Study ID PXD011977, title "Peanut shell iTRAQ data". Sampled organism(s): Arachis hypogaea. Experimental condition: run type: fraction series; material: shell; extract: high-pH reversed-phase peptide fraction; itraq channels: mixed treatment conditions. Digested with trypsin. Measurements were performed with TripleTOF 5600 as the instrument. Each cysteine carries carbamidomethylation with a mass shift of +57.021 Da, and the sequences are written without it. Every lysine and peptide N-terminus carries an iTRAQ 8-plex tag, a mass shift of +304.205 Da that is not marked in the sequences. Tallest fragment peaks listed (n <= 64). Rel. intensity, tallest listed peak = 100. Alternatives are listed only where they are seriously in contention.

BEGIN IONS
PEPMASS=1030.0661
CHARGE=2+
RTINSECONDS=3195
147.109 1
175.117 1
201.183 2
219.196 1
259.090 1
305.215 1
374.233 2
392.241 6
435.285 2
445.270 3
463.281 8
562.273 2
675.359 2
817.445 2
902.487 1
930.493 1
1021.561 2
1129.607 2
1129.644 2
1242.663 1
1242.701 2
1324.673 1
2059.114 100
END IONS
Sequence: SAPQELVQQVLSGGWR (firm)
Mods: only the fixed ones | Precursor mass error: +0.6 ppm | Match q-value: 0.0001 | Precursor neutral mass: 2058.118 Da
Fragment matches: 175.117: y1, 305.215: cleaved tag, 392.241: b1, 435.285: a2, 445.270: b2-H2O, 463.281: b2, 562.273: y5, 675.359: y6, 817.445: b5, 902.487: y8, 1021.561: precursor-NH3++, 1129.607: y10, 1242.701: y11, 2059.114: precursor